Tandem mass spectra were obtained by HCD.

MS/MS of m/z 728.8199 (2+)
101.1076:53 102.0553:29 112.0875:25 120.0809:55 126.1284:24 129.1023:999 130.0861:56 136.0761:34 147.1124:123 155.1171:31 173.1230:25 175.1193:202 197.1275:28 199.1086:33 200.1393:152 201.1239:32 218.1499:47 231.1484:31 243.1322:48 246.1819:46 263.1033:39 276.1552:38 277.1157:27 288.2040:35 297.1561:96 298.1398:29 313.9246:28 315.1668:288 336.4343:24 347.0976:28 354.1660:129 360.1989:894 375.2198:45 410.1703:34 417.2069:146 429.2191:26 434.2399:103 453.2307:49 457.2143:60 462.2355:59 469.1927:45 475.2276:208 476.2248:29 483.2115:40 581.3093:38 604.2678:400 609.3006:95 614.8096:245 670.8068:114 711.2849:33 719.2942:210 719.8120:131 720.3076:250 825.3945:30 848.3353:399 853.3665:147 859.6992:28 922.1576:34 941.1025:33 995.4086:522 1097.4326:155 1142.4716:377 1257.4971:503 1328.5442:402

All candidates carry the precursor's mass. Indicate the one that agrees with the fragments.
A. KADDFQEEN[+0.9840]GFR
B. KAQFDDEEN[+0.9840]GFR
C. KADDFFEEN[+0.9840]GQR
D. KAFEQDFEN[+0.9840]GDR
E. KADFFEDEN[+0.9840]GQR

Answer: E (KADFFEDEN[+0.9840]GQR). Matched b and y ions by option: 6 for A, 4 for B, 11 for C, 4 for D and 16 for E.

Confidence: 99%
Labelled peaks: 101.1076: a1, 102.0553: immonium E, 112.0875: immonium R-NH3, 120.0809: immonium F, 175.1193: y1, 200.1393: b2, 263.1033: internal DF, 277.1157: internal FE, 297.1561: b3-H2O, 298.1398: b3-NH3, 315.1668: b3, 360.1989: y3, 410.1703: internal DFF, 434.2399: a4, 457.2143: y4-H2O, 462.2355: b4, 475.2276: y4, 581.3093: a5, 604.2678: y5, 609.3006: b5, 719.2942: y6, 719.8120: parent-H2O^2+, 720.3076: parent-NH3^2+, 848.3353: y7, 853.3665: b7, 995.4086: y8, 1097.4326: b9, 1142.4716: y9, 1257.4971: y10, 1328.5442: y11